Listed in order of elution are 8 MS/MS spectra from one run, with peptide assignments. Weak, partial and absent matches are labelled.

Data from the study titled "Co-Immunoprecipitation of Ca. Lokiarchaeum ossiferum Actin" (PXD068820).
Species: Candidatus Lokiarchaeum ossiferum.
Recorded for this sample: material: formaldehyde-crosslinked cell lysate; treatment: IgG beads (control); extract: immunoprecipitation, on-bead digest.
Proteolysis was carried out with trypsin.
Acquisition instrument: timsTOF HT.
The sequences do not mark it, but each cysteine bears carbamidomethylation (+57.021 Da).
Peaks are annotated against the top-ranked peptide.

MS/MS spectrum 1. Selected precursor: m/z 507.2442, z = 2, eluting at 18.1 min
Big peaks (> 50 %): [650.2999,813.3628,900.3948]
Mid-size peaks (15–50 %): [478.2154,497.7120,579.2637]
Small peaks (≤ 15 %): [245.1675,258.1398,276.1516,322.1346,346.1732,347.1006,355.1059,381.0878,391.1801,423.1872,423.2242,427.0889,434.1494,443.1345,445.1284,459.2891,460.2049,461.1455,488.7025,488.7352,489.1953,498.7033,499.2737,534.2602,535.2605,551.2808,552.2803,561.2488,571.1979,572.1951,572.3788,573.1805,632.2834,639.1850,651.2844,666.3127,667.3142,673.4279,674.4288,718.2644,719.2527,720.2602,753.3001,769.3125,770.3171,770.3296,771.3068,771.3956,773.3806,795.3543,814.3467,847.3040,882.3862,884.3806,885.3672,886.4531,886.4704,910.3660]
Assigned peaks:
mz,ion
276.1516,y2
391.1801,y3
478.2154,y4
579.2637,y5
650.2999,y6
813.3628,y7
900.3948,y8
460.2049,y4-H2O
561.2488,y5-H2O
632.2834,y6-H2O
795.3543,y7-H2O
882.3862,y8-H2O
346.1732,b3-H2O
423.1872,int SYAT
Call: ISYATSDEK [near certain, 99%]
Mods: none; Taxon: Candidatus Lokiarchaeum

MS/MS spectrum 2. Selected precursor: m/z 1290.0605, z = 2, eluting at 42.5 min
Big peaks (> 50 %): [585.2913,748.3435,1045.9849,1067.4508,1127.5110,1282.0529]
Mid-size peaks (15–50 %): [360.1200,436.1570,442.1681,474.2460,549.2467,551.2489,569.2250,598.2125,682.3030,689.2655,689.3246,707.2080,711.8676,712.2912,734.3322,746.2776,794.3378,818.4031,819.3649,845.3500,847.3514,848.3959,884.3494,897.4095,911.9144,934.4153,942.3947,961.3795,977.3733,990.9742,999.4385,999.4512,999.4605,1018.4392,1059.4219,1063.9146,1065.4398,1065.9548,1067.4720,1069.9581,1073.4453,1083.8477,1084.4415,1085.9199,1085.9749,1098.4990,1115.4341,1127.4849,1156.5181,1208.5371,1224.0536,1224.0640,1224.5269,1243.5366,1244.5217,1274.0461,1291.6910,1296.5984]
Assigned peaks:
mz,ion
474.2460,y4
689.3246,y6
585.2913,b5
748.3435,b6
1224.0536,y20-H2O^2+
1224.5269,y20-NH3^2+
Call: NEDIIYVCYDNEAYQNTGNQR [toss-up, 60%]

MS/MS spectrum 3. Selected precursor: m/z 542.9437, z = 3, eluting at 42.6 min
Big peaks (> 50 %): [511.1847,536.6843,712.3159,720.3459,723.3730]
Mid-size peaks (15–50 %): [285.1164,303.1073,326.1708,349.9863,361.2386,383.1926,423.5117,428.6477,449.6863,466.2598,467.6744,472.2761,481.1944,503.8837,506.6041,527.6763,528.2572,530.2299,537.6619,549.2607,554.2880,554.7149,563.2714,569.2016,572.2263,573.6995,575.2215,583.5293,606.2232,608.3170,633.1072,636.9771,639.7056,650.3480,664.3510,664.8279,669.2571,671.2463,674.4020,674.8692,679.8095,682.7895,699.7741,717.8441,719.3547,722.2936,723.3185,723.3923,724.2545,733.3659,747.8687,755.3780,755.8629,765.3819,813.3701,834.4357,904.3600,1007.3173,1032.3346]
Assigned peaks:
mz,ion
361.2386,y3
674.4020,y6
834.4357,y7
664.8279,y11^2+
664.3510,b6
472.2761,y4-H2O
720.3459,y12-NH3^2+
755.3780,y13-H2O^2+
755.8629,y13-NH3^2+
Call: VAQHDIECALETIK [very likely, 90%]
Mods: only the fixed ones; Taxon: Candidatus Lokiarchaeum

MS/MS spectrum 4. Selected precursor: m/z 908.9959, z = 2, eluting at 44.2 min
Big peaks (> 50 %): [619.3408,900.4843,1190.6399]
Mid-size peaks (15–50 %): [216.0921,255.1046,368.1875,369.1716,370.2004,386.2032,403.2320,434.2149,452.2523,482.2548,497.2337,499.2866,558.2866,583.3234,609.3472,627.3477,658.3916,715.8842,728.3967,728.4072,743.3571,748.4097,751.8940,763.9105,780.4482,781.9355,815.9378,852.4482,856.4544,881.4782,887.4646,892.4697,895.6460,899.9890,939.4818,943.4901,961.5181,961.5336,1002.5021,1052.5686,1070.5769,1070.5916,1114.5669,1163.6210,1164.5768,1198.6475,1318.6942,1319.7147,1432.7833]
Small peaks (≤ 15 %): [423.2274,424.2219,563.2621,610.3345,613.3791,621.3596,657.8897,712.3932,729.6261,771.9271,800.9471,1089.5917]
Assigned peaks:
mz,ion
423.2274,y3
619.3408,y5
961.5336,y8
1089.5917,y9
1190.6399,y10
1318.6942,y11
852.4482,y15^2+
386.2032,b4
499.2866,b5
627.3477,b6
728.3967,b7
856.4544,b8
1070.5769,b10
1198.6475,b11
771.9271,y13-NH3^2+
368.1875,b4-H2O
369.1716,b4-NH3
482.2548,b5-NH3
609.3472,b6-H2O
939.4818,b9-H2O
1052.5686,b10-H2O
899.9890,prec-H2O^2+
900.4843,prec-NH3^2+
Call: IGSQLQTQTLQPVFEK [near certain, 99%]
Mods: none; Taxon: Candidatus Lokiarchaeum

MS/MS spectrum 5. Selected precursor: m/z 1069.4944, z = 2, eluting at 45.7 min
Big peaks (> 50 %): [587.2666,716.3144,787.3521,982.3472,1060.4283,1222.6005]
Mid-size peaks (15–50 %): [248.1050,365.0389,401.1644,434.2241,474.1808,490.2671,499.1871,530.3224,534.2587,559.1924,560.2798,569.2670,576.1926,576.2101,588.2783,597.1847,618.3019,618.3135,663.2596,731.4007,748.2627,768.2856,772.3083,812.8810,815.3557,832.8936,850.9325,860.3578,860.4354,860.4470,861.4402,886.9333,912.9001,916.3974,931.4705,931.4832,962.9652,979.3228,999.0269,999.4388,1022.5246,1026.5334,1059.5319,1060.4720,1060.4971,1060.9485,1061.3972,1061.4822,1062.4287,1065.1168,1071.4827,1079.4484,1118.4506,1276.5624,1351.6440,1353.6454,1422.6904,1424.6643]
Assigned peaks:
mz,ion
618.3135,y6
731.4007,y7
860.4354,y8
931.4705,y9
1059.5319,y10
1222.6005,y11
1351.6440,y12
1422.6904,y13
832.8936,y15^2+
474.1808,b4
587.2666,b5
716.3144,b6
787.3521,b7
916.3974,b8
1079.4484,b9
569.2670,b5-H2O
1062.4287,b9-NH3
1060.4971,prec-H2O^2+
Call: SQEEIEAEYQAELEAAEAK [near certain, 99%]
Mods: none; Taxon: Candidatus Lokiarchaeum

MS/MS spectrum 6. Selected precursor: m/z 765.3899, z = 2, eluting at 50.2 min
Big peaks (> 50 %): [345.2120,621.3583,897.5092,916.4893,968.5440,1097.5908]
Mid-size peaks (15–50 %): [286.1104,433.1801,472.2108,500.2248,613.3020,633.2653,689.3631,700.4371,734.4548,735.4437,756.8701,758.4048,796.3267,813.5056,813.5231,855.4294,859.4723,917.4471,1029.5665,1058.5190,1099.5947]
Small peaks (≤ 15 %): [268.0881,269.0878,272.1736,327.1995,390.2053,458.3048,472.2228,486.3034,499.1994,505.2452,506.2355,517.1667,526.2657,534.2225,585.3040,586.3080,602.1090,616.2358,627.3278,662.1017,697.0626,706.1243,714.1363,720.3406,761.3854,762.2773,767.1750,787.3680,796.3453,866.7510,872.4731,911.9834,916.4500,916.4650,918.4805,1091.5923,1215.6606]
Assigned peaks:
mz,ion
345.2120,y3
458.3048,y4
621.3583,y5
734.4548,y6
897.5092,y7
968.5440,y8
1097.5908,y9
286.1104,b3
433.1801,b4
633.2653,b6
796.3267,b7
327.1995,y3-H2O
269.0878,b3-NH3
616.2358,b6-NH3
756.8701,prec-NH3^2+
Call: GNNFEAYIYIPTK [near certain, 99%]
Mods: none; Taxon: Candidatus Lokiarchaeum

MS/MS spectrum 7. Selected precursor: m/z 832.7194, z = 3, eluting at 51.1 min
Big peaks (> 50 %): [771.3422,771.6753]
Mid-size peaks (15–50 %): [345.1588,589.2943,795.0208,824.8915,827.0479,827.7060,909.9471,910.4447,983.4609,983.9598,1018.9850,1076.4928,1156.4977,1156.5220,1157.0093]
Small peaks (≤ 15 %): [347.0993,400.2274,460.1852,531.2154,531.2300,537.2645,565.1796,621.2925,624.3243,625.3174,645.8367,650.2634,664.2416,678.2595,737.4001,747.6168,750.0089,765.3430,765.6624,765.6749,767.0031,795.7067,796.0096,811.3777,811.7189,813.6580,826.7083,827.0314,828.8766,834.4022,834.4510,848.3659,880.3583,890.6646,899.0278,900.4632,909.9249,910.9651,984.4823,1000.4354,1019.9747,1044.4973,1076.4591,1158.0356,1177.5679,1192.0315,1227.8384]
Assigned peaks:
mz,ion
400.2274,y3
624.3243,y5
737.4001,y6
900.4632,y7
1177.5679,y9
589.2943,y9^2+
645.8367,y10^2+
824.8915,y13^2+
909.9471,y15^2+
983.4609,y16^2+
1018.9850,y17^2+
1076.4928,y18^2+
1156.4977,y19^2+
771.3422,y19^3+
1192.0315,y20^2+
795.0208,y20^3+
345.1588,b3
460.1852,b4
531.2300,b5
678.2595,b6
848.3659,b8
1044.4973,y18-CH4SO^2+
650.2634,a6
811.3777,prec-CH4SO^3+
826.7083,prec-H2O^3+
827.0314,prec-NH3^3+
771.6753,y19^3+ isotope
811.7189,prec-CH4SO^3+ isotope
910.4447,y15^2+ isotope
983.9598,y16^2+ isotope
1157.0093,y19^2+ isotope
Call: IACDAM(ox)GINEDIYNYLSHPQR [near certain, 99%]
Mods: oxidation on M6; Taxon: Candidatus Lokiarchaeum

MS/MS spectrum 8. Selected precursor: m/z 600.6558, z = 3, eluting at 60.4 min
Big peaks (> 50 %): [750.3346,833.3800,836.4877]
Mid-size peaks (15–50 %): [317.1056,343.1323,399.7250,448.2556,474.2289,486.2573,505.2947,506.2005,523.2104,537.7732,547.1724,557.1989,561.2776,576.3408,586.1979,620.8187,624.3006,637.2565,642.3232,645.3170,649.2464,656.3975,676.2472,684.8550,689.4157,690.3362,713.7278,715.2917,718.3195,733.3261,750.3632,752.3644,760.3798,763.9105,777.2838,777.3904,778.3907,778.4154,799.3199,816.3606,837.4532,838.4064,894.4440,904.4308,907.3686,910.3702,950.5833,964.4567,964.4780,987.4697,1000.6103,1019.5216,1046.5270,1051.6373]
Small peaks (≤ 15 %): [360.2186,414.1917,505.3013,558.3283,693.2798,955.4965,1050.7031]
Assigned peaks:
mz,ion
505.3013,y5
576.3408,y6
689.4157,y7
836.4877,y8
523.2104,b5
637.2565,b6
750.3346,b7
964.4780,b9
558.3283,y6-H2O
733.3261,b7-NH3
833.3800,b8-H2O
Call: TSGNYNITIFLASASLK [very likely, 90%]
Mods: none; Taxon: Candidatus Lokiarchaeum